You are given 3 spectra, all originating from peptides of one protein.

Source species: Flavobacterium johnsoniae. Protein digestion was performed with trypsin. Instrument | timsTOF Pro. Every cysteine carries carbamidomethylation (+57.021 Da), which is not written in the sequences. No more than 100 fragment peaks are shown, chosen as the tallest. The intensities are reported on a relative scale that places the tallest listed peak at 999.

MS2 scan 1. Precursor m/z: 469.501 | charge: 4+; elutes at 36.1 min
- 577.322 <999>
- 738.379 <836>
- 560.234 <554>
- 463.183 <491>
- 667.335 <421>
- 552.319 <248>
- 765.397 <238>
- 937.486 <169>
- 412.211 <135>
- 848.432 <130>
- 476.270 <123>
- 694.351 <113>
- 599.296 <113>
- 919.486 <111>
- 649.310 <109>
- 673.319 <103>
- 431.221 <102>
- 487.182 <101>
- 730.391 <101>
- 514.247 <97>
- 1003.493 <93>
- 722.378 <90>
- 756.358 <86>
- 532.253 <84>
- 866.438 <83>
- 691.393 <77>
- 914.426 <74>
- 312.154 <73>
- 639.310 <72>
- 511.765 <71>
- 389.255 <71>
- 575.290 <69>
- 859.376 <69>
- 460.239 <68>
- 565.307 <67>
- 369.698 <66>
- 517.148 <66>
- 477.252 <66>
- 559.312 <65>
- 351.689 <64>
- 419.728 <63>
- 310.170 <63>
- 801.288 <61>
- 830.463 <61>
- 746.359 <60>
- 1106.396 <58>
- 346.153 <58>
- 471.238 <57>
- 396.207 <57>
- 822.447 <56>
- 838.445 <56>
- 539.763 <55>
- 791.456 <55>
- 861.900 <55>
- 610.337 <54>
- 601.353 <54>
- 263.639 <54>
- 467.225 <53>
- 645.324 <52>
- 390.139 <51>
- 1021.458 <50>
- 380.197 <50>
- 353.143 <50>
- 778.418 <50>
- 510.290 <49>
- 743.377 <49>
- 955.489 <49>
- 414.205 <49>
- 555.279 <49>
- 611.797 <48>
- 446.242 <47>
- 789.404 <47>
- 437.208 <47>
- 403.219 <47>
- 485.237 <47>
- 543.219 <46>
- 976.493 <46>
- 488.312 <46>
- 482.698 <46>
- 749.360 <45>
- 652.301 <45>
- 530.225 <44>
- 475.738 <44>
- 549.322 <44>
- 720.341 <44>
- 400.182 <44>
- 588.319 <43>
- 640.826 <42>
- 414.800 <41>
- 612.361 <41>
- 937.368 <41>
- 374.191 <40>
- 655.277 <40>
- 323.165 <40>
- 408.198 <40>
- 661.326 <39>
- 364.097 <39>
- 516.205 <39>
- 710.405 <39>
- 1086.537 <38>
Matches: {"AKDHLEATAFTITDTLK": "99%"}
Annotated peaks: 374.19: b7-H2O^2+, 380.20: HLE internal, 460.24: b9-H2O^2+, 476.27: y4, 559.31: y5-H2O, 565.31: b5, 577.32: y5, 640.83: b12-H2O^2+, 694.35: b6, 749.36: b14-NH3^2+, 765.40: b7, 791.46: y7, 838.45: y15^2+, 848.43: b8-H2O, 866.44: b8, 937.49: b9

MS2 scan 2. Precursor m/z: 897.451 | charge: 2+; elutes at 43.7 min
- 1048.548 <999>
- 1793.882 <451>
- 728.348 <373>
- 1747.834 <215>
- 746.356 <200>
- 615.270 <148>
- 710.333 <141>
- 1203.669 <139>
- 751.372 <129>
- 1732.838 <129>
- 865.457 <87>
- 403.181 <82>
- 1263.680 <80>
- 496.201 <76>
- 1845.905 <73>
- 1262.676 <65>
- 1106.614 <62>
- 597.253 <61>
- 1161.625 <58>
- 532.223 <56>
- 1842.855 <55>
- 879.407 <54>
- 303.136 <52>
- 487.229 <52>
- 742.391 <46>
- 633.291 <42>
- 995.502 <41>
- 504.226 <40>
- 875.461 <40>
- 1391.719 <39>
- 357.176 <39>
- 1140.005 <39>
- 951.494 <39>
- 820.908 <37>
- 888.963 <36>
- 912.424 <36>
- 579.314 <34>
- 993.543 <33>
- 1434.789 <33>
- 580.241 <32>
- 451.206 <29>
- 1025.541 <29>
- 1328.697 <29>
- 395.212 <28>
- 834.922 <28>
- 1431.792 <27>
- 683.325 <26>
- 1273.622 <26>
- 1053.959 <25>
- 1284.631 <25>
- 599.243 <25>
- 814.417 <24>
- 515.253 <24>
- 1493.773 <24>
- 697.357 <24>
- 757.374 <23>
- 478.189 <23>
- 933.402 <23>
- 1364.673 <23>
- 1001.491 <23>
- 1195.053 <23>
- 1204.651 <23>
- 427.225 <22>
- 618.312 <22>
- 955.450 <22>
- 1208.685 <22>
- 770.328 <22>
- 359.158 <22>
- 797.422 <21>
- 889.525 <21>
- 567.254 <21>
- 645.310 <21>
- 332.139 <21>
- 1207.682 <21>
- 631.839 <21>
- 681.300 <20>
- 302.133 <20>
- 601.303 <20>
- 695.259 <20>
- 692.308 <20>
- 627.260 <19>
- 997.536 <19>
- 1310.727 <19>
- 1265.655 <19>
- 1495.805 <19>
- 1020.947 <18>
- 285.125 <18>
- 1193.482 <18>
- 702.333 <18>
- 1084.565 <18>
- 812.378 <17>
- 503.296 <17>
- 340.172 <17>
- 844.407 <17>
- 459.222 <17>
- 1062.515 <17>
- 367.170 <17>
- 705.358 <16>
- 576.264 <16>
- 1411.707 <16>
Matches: {"EATTETLPSIGDLAGYR": "99%"}
Annotated peaks: 302.13: b3, 357.18: GDLA internal, 403.18: b4, 504.23: a5, 532.22: b5, 579.31: y5, 615.27: b6-H2O, 631.84: y12^2+, 728.35: b7-H2O, 746.36: b7, 751.37: y7, 797.42: y15^2+, 912.42: b9-H2O, 951.49: y9, 1048.55: y10, 1161.63: y11, 1262.68: y12, 1263.68: y12 isotope, 1391.72: y13, 1793.88: precursor

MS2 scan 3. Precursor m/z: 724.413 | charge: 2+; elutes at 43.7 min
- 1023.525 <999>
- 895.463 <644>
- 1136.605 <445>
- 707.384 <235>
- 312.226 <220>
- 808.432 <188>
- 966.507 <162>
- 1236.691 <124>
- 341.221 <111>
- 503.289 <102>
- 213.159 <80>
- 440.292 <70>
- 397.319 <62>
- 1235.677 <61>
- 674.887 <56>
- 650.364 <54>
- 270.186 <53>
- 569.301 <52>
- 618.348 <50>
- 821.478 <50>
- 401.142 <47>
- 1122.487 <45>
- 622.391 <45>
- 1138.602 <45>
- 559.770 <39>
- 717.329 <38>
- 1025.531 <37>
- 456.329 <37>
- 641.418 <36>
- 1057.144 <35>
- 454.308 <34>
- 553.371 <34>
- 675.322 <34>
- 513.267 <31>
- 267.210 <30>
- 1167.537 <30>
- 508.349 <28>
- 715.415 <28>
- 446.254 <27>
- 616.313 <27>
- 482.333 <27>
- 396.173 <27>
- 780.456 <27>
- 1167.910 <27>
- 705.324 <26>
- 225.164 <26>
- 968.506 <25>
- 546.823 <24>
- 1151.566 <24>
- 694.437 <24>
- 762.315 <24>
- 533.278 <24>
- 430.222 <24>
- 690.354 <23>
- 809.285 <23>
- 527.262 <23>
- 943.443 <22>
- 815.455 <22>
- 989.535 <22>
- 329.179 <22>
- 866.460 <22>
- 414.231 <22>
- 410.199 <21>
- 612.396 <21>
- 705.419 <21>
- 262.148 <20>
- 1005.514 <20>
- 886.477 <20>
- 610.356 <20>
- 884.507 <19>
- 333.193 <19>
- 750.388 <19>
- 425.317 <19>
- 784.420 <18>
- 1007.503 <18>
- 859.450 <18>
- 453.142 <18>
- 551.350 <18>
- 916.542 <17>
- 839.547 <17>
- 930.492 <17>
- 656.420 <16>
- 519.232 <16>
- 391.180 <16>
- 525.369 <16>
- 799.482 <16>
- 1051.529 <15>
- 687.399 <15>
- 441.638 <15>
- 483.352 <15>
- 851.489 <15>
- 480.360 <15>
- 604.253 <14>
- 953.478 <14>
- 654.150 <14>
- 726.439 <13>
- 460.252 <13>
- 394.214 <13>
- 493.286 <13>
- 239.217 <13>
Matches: {"VLVIGASTGFGLASR": "99%"}
Annotated peaks: 213.16: b2, 262.15: y2, 312.23: b3, 333.19: y3, 341.22: VIGA internal, 397.32: a4, 425.32: b4, 482.33: b5, 503.29: y5, 553.37: b6, 618.35: y13^2+, 622.39: b7-H2O, 650.36: y6, 674.89: y14^2+, 690.35: y7-NH3, 707.38: y7, 715.42: precursor-H2O^2+, 780.46: b9-H2O, 808.43: y8, 895.46: y9, 966.51: y10, 1005.51: y11-H2O, 1023.53: y11, 1136.61: y12, 1235.68: y13

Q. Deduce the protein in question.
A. Enoyl-[acyl-carrier-protein] reductase [NADH] (fabV, A5FE91).

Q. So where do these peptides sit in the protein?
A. VLVIGASTGFGLASR (43-57), AKDHLEATAFTITDTLK (242-258), EATTETLPSIGDLAGYR (350-366).

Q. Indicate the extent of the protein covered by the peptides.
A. The covered part amounts to 49 of 396 residues (12%).